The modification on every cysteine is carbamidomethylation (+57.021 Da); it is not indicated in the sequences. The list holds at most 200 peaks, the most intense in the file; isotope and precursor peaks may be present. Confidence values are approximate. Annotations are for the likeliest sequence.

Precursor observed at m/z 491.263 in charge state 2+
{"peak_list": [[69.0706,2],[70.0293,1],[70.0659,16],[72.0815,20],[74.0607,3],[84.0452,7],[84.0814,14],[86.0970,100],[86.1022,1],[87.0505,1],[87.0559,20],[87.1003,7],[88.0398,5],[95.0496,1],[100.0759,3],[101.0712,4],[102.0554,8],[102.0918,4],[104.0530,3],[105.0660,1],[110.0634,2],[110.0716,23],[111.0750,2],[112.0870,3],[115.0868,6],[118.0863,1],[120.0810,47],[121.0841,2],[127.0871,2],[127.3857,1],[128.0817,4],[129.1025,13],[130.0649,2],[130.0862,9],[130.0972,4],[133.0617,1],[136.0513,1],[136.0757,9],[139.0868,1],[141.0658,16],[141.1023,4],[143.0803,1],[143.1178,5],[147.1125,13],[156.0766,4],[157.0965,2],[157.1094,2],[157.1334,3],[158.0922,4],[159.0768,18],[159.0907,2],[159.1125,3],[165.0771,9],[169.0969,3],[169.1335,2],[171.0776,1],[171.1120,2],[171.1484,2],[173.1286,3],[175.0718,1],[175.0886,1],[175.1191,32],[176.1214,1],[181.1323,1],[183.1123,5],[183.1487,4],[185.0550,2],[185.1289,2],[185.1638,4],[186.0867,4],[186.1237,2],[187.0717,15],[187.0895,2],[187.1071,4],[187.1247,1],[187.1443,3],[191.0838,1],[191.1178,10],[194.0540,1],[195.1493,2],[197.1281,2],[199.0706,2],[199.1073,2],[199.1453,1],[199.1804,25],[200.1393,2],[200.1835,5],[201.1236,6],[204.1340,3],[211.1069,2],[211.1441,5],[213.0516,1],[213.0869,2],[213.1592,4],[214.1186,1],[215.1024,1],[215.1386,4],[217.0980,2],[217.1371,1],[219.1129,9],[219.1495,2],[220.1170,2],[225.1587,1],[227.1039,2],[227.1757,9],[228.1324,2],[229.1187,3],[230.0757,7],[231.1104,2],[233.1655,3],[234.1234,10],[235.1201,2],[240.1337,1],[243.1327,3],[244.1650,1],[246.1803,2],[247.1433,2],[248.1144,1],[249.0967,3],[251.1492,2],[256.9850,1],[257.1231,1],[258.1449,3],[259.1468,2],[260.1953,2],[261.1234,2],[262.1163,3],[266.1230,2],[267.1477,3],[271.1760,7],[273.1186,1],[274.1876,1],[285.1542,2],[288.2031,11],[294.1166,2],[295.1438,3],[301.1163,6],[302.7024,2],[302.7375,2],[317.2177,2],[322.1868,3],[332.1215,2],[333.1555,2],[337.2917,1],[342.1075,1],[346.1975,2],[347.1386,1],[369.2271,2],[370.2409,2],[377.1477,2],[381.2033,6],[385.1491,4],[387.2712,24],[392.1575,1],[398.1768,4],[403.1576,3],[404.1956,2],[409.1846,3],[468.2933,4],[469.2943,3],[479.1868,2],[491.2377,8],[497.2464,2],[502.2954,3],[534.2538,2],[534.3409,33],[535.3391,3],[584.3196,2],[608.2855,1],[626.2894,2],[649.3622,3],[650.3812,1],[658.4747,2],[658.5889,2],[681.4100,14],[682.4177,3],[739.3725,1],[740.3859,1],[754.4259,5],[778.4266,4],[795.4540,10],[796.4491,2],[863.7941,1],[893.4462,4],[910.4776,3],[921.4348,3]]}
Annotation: 175.1191 is y1 +R, 288.2031 is y2 +L, 387.2712 is y3 +V, 534.3409 is y4 +F, 681.4100 is y5 +F, 795.4540 is y6 +N, 910.4776 is y7 +D, 187.0717 is b2 +AD, 301.1163 is b3 +N, 157.1094 is y1-H2O, 158.0922 is y1-NH3, 271.1760 is y2-NH3, 370.2409 is y3-NH3, 778.4266 is y6-NH3, 893.4462 is y7-NH3, 159.0768 is a2, 273.1186 is a3, 185.1638 is VL-CO internal, 213.1592 is VL internal, 219.1495 is FV-CO internal, 230.0757 is DN internal, 247.1433 is FV internal, 267.1477 is FF-CO internal, 295.1438 is FF internal, 377.1477 is DNF internal, 409.1846 is NFF internal, 72.0815 is imm. V, 86.0970 is imm. L/I, 87.0559 is imm. N, 88.0398 is imm. D, 112.0870 is imm. R-NH3, 120.0810 is imm. F, 121.0841 is imm. F isotope, 176.1214 is y1 isotope, 535.3391 is y4 isotope, 682.4177 is y5 isotope
Possible peptides:
1) ADNFFVLR 0.99
Elemental formula: C46H68N12O12
Matched intensity: 45%
Bond coverage: 7 of 7
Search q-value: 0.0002
From protein: Probable actin-related protein 2/3 complex subunit 4 (arx-6, P58798)
Location: 98-105
Taxon: Caenorhabditis elegans
Neutral mass: 980.511 Da
Order taken from the database: none

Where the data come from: The study covers Caenorhabditis elegans and Homo sapiens. Proteolysis: trypsin. How were the spectra acquired? On Q Exactive HF, using HCD.